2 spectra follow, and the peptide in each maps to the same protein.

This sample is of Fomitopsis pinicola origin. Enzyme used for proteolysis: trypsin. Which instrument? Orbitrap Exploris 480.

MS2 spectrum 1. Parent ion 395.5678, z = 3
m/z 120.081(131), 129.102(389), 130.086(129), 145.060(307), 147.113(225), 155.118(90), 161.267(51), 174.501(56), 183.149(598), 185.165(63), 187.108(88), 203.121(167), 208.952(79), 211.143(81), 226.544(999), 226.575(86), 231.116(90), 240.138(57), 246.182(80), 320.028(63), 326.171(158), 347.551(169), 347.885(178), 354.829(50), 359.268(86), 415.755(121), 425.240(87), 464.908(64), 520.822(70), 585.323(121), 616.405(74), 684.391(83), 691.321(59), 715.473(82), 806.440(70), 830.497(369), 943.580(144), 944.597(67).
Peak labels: 147.113 y1 +K | 246.182 y2 +V | 359.268 y3 +L | 616.405 y5 +EK | 715.473 y6 +V | 830.497 y7 +D | 415.755 y7++ | 943.580 y8 +I | 520.822 y9++ +P | 347.551 y9+++ | 145.060 b2 +GS | 129.102 y1-H2O | 130.086 y1-NH3 | 326.171 PID internal | 425.240 PIDV internal | 347.885 y9+++ isotope
Putative IDs:
- GSPIDVEKLVK (firm)

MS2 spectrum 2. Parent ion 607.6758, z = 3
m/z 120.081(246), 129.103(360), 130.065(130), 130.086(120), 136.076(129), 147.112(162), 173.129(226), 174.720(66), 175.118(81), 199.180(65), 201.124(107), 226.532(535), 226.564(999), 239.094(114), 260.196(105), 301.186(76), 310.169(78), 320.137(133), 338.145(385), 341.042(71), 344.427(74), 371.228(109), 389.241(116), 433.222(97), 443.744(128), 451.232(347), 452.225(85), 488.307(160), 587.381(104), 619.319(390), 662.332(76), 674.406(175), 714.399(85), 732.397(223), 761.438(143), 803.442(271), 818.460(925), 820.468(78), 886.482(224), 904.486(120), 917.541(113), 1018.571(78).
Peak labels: 147.112 y1 +K | 260.196 y2 +L | 389.241 y3 +E | 488.307 y4 +V | 587.381 y5 +V | 674.406 y6 +S | 761.438 y7 +S | 818.460 y8 +G | 1018.571 y10 +TV | 338.145 b3 +EAH | 451.232 b4 +L | 619.319 b6 +PA | 732.397 b7 +L | 803.442 b8 +A | 904.486 b9 +T | 129.103 y1-H2O | 130.086 y1-NH3 | 371.228 y3-H2O | 320.137 b3-H2O | 433.222 b4-H2O | 714.399 b7-H2O | 886.482 b9-H2O | 443.744 b9-H2O++ | 173.129 TV-CO internal | 201.124 TV internal
Putative IDs:
- EAHLPALATVGSSVVELK (firm)

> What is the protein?
NAD-binding protein (FOMPIDRAFT_1041084, S8FUM8, Fomitopsis schrenkii).

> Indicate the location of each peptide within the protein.
EAHLPALATVGSSVVELK (17-34), GSPIDVEKLVK (366-376).

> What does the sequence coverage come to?
The sequence coverage is 29 of 378 residues, equal to 8%.